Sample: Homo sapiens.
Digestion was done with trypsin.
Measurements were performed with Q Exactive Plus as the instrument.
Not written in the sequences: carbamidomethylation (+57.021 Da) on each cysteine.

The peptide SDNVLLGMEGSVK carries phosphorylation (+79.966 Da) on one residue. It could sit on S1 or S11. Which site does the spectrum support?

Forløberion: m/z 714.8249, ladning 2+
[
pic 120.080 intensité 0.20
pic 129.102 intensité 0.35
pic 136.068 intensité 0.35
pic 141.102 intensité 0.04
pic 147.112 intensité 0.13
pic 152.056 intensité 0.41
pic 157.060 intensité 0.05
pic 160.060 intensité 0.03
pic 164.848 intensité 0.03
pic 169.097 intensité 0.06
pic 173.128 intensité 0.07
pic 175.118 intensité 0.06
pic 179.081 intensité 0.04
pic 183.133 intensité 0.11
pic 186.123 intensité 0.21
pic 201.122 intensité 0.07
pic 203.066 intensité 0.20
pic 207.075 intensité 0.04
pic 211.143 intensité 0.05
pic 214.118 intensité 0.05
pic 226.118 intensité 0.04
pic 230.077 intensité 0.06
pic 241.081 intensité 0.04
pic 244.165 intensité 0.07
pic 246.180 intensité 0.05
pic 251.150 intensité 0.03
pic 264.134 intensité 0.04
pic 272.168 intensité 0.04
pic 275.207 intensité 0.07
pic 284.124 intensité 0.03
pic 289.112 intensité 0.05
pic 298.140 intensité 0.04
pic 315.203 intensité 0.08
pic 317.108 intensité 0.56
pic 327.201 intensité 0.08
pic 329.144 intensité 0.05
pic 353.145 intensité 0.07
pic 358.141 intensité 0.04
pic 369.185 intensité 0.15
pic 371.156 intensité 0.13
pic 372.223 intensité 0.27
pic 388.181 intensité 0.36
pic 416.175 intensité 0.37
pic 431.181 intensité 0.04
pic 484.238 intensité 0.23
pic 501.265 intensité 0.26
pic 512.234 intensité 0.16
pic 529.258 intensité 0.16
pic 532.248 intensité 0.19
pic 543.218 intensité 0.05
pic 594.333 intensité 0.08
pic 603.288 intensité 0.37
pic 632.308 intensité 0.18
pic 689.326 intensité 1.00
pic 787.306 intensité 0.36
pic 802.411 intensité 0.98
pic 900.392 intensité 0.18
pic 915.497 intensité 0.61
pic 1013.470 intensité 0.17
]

The location is S11: SDNVLLGMEGS(ph)VK. A modification at S11 accounts for b3 at 317.108, b4 at 416.175 and y7 at 787.306, whereas one at S1 does not.

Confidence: 0.99
Marked peaks:
mz,ion
129.102,y1-18
147.112,y1
186.123,NV-28 internal
203.066,b2
214.118,NV internal
230.077,DN internal
246.180,y2
289.112,a3
315.203,y3-98
317.108,b3
327.201,NVL internal
329.144,DNV internal
372.223,y4-98
388.181,a4
416.175,b4
501.265,y5-98
512.234,b5-17
529.258,b5
632.308,y6-98
689.326,y7-98
787.306,y7
802.411,y8-98
900.392,y8
915.497,y9-98
1013.470,y9